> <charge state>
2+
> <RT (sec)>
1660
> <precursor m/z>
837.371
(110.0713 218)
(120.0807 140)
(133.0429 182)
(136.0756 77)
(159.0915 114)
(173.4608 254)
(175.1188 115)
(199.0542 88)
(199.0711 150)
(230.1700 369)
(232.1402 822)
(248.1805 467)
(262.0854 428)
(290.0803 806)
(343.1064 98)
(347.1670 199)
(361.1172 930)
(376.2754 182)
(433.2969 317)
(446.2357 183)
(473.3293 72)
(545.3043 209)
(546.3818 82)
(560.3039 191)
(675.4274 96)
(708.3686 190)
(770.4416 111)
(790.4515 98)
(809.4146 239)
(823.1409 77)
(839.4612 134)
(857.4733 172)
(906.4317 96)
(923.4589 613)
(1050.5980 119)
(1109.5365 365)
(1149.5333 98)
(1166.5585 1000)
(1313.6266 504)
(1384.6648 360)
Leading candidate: C(cam)EAFGWNTYVVDGR
Conf.: 99%
Elemental formula: C74H104N20O23S; Calculated mass: 1672.7304 Da; Cleavages seen: 12 of 13; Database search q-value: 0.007; Precursor neutral mass: 1672.727 Da; Residues the ladder does not order: C1-E2
What each peak is:
- y1, 175.1188
- y2, 232.1402
- y3, 347.1670
- y4, 446.2357
- y5, 545.3043
- y6, 708.3686
- y7, 809.4146
- y8, 923.4589
- y9, 1109.5365
- y10, 1166.5585
- y11, 1313.6266
- y12, 1384.6648
- b2, 290.0803
- b3, 361.1172
- y8-NH3, 906.4317
- y10-NH3, 1149.5333
- b3-H2O, 343.1064
- a1, 133.0429
- a2, 262.0854
- immonium F, 120.0807
- immonium Y, 136.0756
- immonium W, 159.0915

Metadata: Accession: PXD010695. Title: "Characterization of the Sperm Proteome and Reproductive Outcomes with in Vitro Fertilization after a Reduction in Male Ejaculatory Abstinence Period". The specimen is from Homo sapiens. Sample conditions: material: sperm from semen; clinical group: normal. Peptides were produced with trypsin as the protease. The mass spectrometer used was Orbitrap Fusion, with HCD as the fragmentation method.